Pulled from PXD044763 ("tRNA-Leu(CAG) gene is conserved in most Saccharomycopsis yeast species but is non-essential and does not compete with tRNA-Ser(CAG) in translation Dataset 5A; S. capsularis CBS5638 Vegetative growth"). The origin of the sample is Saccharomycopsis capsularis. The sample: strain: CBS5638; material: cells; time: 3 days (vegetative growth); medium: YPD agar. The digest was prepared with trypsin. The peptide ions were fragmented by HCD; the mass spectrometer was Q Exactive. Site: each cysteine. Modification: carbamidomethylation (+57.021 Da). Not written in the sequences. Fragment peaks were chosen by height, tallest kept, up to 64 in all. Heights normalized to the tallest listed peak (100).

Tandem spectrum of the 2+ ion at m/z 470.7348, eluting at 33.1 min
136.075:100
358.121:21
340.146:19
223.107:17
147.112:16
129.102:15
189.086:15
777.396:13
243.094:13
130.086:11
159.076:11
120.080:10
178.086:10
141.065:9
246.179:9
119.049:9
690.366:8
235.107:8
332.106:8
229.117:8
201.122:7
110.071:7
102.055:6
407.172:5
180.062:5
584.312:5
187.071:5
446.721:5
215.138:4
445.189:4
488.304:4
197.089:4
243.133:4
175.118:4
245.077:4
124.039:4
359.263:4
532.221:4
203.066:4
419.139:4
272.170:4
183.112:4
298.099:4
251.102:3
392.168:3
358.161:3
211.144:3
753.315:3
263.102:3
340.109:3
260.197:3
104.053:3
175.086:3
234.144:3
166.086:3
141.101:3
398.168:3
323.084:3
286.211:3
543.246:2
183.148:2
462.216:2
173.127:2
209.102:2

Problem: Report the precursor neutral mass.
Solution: Result 939.455 Da; calc: (m/z − 1.00728) × 2.

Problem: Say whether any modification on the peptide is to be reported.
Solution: Modifications to report: none.

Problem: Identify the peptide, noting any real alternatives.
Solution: YSSDELVK
Probability correct: 0.98
Next best: nothing close

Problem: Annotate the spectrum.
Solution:
| m/z | ion |
|---|---|
| 147.11 | y1 |
| 246.18 | y2 |
| 359.26 | y3 |
| 488.30 | y4 |
| 690.37 | y6 |
| 777.40 | y7 |
| 251.10 | b2 |
| 129.10 | y1-H2O |
| 130.09 | y1-NH3 |
| 223.11 | a2 |
| 462.22 | precursor-NH3++ |
| 332.11 | int SDE |
| 340.15 | int DEL-H2O |
| 358.16 | int DEL |
| 419.14 | int SSDE |
| 445.19 | int SDEL |
| 102.06 | imm. E |
| 136.08 | imm. Y |

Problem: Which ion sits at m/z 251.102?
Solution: m/z 251.102 is b2: the first 2 residues (YS), charge 1+.

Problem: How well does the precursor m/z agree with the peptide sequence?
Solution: The theoretical m/z is 470.7347, which gives an error of +0.1 ppm.